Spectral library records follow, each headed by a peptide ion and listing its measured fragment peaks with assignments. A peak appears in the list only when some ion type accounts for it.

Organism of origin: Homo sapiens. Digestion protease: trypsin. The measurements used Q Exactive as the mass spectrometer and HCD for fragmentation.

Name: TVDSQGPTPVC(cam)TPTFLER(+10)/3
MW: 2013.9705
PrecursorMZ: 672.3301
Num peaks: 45
101.0714 21 Imm-Q
102.0552 7 Imm-E
120.0808 21 Imm-F
127.0868 5 GP-CO internal
133.0429 20 Imm-C(cam)
155.0813 6 GP internal
169.1333 44 PV-CO internal
171.1128 17 PT-CO internal
173.1284 100 a2
175.0711 7 DS-CO internal
181.0965 10 PT-H2O internal
183.1128 4 b2-H2O
185.1272 34 y1
197.1282 22 PV internal
199.1075 21 PT internal
201.1232 36 b2
203.0659 7 DS internal
215.1022 5 VD internal
234.0900 7 C(cam)T-CO internal
256.1285 7 GPT internal
262.0862 5 C(cam)T internal
280.1655 4 TPV-H2O internal
298.1757 6 TPV internal
316.1493 12 b3
357.1584 8 PVC(cam) internal
385.1731 5 b4-H2O
386.7159 11 y6 2+
388.1467 4 DSQG internal
427.2596 8 y3
513.2259 9 b5-H2O
570.2495 4 b6-H2O
574.3201 12 y4
588.2629 5 b6
606.3027 5 y10-H2O 2+
615.3079 5 y10 2+
675.3704 14 y5
754.4048 7 y6-H2O
768.3459 9 b8-H2O
772.4210 71 y6
786.3603 8 b8
873.4639 29 y7
1015.4818 5 y8-H2O
1033.4982 39 y8
1132.5605 7 y9
1229.6213 11 y10
Assignment confidence: very high

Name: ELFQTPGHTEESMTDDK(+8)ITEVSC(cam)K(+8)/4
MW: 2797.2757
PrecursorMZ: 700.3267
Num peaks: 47
101.0713 8 Imm-Q
102.0553 5 a1
104.0531 4 Imm-M
110.0716 12 Imm-H
120.0810 100 Imm-F
133.0429 3 Imm-C(cam)
137.1164 35 y1-H2O
155.1278 11 y1
195.0881 3 GH internal
202.1183 2 QT-CO internal
212.1022 4 QT-H2O internal
213.0871 4 TE-H2O internal
215.1389 45 a2
225.1231 5 b2-H2O
230.1128 3 QT internal
231.0960 4 TE internal
239.1149 2 HT internal
243.1338 14 b2
248.0697 2 SC(cam) internal
252.1435 4 DK(+8) internal
276.1339 18 FQ internal
292.1395 4 PGH internal
297.1475 2 y2-H2O
315.1576 13 y2
372.1909 5 b3-H2O
377.1818 4 FQT internal
389.2182 2 LFQ internal
393.1866 3 TPGH internal
402.1894 16 y3
490.7742 4 y8 2+
500.2528 2 b4-H2O
501.2579 11 y4
548.2873 5 y9 2+
630.2988 6 y5
651.2703 3 PGHTEE internal
670.2968 2 b12-NH3 2+
675.9710 2 y17 3+
727.3304 6 y19 3+
731.3471 23 y6
761.0117 4 y20 3+
765.3563 2 y13 2+
844.4304 12 y7
894.4041 2 y15 2+
944.9302 4 y16 2+
980.5421 3 y8
1090.4941 4 y19 2+
1210.5953 2 y10
Assignment confidence: very high